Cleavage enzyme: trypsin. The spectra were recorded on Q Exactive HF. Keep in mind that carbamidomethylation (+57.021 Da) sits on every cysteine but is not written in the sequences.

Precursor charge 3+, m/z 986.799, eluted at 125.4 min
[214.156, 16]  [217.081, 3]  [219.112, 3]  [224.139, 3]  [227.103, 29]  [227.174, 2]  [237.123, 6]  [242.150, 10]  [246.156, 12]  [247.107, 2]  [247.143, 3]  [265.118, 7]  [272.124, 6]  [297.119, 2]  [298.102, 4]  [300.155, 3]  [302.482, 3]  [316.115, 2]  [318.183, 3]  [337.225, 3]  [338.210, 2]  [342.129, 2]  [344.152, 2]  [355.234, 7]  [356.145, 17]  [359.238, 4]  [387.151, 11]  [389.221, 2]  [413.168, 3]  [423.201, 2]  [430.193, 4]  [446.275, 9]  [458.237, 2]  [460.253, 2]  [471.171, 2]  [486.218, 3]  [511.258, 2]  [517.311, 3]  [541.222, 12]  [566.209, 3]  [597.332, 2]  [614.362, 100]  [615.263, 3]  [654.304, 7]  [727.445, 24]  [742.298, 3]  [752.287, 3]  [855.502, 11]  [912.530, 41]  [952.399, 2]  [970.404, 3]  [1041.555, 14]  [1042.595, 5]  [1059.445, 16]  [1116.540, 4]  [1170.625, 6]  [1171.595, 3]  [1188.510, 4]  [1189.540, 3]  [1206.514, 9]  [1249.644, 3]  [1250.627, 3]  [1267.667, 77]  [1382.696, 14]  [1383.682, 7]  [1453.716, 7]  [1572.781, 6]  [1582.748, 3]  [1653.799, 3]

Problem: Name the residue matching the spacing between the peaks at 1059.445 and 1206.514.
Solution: The residue matching the gap of 147.069 is phenylalanine (F), residue mass 147.068.

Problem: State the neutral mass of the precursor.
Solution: The neutral mass is 2957.375 Da, from (m/z − 1.00728) × 3.

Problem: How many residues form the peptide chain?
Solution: 28 residues in total.

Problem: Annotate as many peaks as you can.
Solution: y(2) = 246.16; y(3) = 359.24; y(4) = 446.28; y(5) = 517.31; y(6) = 614.36; y(7) = 727.45; y(8) = 855.50; y(9) = 912.53; y(10) = 1041.56; y(11) = 1170.63; y(12) = 1267.67; y(13) = 1382.70; y(14) = 1453.72; y(15) = 1582.75; y(16) = 1653.80; b(2) = 265.12; b(5) = 566.21; b(10) = 1059.45; b(11) = 1206.51; y(6)-NH3 = 597.33; y(12)-H2O = 1249.64; y(12)-NH3 = 1250.63; b(2)-H2O = 247.11; b(7)-H2O = 752.29; b(9)-H2O = 970.40; b(11)-H2O = 1188.51; a(2) = 237.12; internal QL-CO = 214.16; internal FA = 219.11; internal PE = 227.10; internal QL = 242.15; internal FV = 247.14; internal AEA = 272.12; internal EAD-H2O = 298.10; internal VAE = 300.16; internal EAD = 316.12; internal AFV = 318.18; internal DPE = 342.13; internal PEE = 356.15; internal AEAD = 387.15; internal AAFV = 389.22; internal EADP = 413.17; internal GFFA = 423.20; internal DPEE = 471.17; internal PEEGQ = 541.22

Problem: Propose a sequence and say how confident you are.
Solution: YTADDGFFAAFVAEADPEEGQLPASLAR - secure

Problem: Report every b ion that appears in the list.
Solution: b2, b5, b10 and b11.

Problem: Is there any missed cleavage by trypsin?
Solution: The peptide contains none.

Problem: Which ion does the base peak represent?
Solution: The ion at m/z 614.362 is y(6), corresponding to the last 6 residues (PASLAR), charge 1+.

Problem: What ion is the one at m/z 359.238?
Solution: You are looking at y(3) at m/z 359.238, which corresponds to the last 3 residues (LAR), charge 1+.